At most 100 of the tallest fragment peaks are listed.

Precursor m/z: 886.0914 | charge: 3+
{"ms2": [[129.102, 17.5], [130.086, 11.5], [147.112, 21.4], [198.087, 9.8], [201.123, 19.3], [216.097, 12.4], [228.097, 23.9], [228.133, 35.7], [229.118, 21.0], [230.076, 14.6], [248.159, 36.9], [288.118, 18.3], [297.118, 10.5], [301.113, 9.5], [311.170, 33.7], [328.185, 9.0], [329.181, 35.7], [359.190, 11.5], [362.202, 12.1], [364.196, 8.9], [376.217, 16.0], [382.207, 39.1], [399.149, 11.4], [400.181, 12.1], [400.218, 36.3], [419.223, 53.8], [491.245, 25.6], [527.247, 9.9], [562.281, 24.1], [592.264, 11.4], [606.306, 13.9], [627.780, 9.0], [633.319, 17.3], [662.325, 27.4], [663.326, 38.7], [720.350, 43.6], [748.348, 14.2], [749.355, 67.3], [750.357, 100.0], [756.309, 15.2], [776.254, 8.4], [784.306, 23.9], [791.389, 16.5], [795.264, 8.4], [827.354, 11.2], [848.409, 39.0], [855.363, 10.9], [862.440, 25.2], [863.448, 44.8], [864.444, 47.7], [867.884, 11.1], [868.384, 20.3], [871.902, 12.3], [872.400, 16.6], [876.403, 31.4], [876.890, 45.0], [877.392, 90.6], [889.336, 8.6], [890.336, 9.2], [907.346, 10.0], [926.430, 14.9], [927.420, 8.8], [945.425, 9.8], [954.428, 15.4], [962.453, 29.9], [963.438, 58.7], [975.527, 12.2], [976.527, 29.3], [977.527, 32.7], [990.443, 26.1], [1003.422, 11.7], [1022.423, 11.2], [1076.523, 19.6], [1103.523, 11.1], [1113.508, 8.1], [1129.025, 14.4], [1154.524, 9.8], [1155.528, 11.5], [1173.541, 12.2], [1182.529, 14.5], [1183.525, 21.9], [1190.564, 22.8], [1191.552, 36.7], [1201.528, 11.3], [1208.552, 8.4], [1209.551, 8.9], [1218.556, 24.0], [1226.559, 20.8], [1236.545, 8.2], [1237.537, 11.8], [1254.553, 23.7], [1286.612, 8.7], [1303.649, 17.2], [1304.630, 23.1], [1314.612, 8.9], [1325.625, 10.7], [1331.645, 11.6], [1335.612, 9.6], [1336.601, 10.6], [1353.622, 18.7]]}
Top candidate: INTAPT(+27.99)GDGVNDAVIDLNGASAADQTK, probability 0.80
Neutral mass: 2655.252 Da
Matched peaks: 129.102 = y1-H2O; 130.086 = y1-NH3; 147.112 = y1; 198.087 = int GAS-H2O; 216.097 = int GAS; 228.133 = b2; 230.076 = int GDG; 248.159 = y2; 301.113 = int NDA; 311.170 = b3-H2O; 328.185 = int VID; 329.181 = b3; 359.190 = y3-NH3; 376.217 = y3; 382.207 = b4-H2O; 399.149 = int PT(+27.99)GD; 400.181 = int VNDA; 400.218 = b4; 491.245 = y4; 562.281 = y5; 633.319 = y6; 720.350 = y7; 791.389 = y8; 848.409 = y9; 945.425 = y10-NH3; 962.453 = y10; 1129.025 = y23++; 1155.528 = a12; 1173.541 = y12-NH3; 1183.525 = b12; 1190.564 = y12; 1226.559 = a13; 1236.545 = b13-H2O; 1237.537 = b13-NH3; 1254.553 = b13; 1286.612 = y13-NH3; 1303.649 = y13; 1325.625 = a14; 1335.612 = b14-H2O; 1336.601 = b14-NH3; 1353.622 = b14

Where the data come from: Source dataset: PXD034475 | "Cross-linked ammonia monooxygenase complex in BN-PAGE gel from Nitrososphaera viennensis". Source organism: Nitrososphaera viennensis EN76. Sample conditions: strain: EN76; material: membrane protein complex (ammonia monooxygenase band); treatment: DSSO cross-linking; medium: freshwater medium with ammonium chloride and pyruvate, continuous culture; extract: DDM membrane extract, BN-PAGE band 7. Peptides were produced with trypsin as the protease. How were the spectra acquired? On Q Exactive HF, using HCD.